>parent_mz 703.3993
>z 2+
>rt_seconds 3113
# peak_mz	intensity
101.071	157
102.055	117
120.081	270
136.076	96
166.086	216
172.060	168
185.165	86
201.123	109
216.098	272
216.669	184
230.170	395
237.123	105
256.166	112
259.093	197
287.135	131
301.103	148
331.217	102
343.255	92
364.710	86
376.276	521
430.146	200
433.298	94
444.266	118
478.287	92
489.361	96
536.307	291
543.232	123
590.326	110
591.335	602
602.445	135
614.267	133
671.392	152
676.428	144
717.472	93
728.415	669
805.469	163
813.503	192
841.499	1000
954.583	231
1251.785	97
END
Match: [TMT6plex]-LVNDGILSQAF (prob. 99%)
Mass error: +1.8 ppm
Residues the ladder does not order: V2-D4, S8-Q9
Fragment ions:
imm(Q): 101.071
imm(F): 120.081
y1: 166.086
tag ion: 230.170
y2: 237.123
int(SQA): 287.135
b1: 343.255
b4: 671.392
b5: 728.415
a6: 813.503
b6: 841.499
b7: 954.583

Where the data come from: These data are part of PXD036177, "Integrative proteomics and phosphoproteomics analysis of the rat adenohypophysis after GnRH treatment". Sampled organism(s): Rattus norvegicus. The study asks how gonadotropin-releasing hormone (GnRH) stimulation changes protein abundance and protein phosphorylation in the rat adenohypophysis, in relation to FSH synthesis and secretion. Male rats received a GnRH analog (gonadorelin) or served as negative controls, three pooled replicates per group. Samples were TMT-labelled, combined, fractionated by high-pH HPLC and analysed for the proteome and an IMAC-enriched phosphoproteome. Conditions of this sample: material: adenohypophysis; multiplexed conditions: negative control and GnRH (gonadorelin) treated. Protein digestion was performed with trypsin. Instrument = Q Exactive HF; fragmentation = HCD.